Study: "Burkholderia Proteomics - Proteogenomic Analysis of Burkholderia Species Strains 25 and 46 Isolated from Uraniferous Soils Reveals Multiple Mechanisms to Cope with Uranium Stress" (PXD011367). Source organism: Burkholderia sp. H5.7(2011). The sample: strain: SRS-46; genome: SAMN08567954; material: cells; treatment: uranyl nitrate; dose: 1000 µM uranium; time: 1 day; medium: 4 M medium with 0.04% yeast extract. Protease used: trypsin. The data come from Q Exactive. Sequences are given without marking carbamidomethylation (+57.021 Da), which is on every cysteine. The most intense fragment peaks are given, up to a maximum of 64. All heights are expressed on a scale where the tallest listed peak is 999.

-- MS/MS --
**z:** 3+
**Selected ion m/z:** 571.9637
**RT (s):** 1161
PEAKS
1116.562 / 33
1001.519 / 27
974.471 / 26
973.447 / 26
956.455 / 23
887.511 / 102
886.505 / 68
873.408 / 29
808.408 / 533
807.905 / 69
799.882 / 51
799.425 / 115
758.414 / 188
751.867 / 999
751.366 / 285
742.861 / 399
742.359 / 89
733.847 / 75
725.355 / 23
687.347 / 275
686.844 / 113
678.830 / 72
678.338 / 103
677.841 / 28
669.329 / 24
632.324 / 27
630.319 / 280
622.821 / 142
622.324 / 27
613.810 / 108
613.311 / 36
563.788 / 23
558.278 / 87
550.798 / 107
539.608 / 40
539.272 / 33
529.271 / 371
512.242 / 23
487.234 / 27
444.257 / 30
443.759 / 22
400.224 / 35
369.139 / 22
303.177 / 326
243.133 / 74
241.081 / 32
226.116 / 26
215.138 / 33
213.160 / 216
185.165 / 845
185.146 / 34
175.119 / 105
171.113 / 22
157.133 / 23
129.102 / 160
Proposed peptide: VLEEQNDKKTPEQR (confidence 0.99)
Molecular formula: C71H120N22O27 | Theoretical neutral mass: 1712.8693 Da | Precursor mass error: -0.0 ppm | Precursor neutral mass: 1712.869 Da
Peak annotations: 175.12 [y1], 185.17 [a2], 213.16 [b2], 215.14 [internal LE-CO], 243.13 [internal LE], 303.18 [y2], 443.76 [y7 2+], 512.24 [y4-NH3], 529.27 [y4], 613.31 [y10-H2O 2+], 613.81 [y10-NH3 2+], 622.32 [y10 2+], 630.32 [y5], 677.84 [y11-H2O 2+], 678.34 [y11-NH3 2+], 686.84 [y11 2+], 742.36 [y12-H2O 2+], 742.86 [y12-NH3 2+], 751.37 [y12 2+], 758.41 [y6], 807.91 [y13 2+], 886.51 [y7], 956.46 [b8]